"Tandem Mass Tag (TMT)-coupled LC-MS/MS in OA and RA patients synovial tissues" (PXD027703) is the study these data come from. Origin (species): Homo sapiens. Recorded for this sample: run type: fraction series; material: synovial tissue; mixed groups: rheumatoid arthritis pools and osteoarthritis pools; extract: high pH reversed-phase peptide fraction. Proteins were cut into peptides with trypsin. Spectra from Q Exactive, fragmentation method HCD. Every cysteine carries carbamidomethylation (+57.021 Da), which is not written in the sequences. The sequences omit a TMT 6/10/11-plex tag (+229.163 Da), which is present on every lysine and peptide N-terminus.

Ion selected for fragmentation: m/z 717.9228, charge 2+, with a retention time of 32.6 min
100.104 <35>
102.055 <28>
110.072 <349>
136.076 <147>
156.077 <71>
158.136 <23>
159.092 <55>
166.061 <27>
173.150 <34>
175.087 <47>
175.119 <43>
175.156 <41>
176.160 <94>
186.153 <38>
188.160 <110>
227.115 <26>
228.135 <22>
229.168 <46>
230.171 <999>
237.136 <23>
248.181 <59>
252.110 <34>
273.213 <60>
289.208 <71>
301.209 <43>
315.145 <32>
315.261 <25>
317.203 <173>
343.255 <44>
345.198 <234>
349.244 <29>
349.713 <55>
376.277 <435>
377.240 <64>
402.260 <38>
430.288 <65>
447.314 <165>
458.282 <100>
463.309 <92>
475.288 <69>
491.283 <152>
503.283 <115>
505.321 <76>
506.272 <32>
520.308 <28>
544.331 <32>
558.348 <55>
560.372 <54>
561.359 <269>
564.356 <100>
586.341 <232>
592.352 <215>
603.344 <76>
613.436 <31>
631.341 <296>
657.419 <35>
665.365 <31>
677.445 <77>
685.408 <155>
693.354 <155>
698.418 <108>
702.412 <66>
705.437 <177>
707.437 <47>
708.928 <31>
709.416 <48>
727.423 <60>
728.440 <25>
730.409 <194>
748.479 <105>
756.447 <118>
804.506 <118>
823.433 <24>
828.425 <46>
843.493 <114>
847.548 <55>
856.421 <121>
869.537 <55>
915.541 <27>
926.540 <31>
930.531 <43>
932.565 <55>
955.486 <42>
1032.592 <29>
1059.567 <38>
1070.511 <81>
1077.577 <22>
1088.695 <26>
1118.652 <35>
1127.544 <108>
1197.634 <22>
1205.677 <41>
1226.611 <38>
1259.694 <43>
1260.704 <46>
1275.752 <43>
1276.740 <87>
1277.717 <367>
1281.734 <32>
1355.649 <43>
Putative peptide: SWQVISEK
Confidence: very strong
Could also be: none in contention
Calculated monoisotopic mass: 1433.8284 Da; Bonds covered: 7 of 7; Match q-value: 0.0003; Protein: Titin (TTN, Q8WZ42); Residues whose order the peaks leave open: none
Peak labels: imm. E 102.055, imm. W 159.092, intact tag 230.171, a1 289.208, b1 317.203, y1 376.277, a2 475.288, b2 503.283, y2 505.321, y3 592.352, a3 603.344, b3 631.341, a4 702.412, y4 705.437, precursor-NH3^2 709.416, b4 730.409, y5 804.506, b5 843.493, y6-NH3 915.541, b6 930.531, y6 932.565, b7 1059.567, y7 1118.652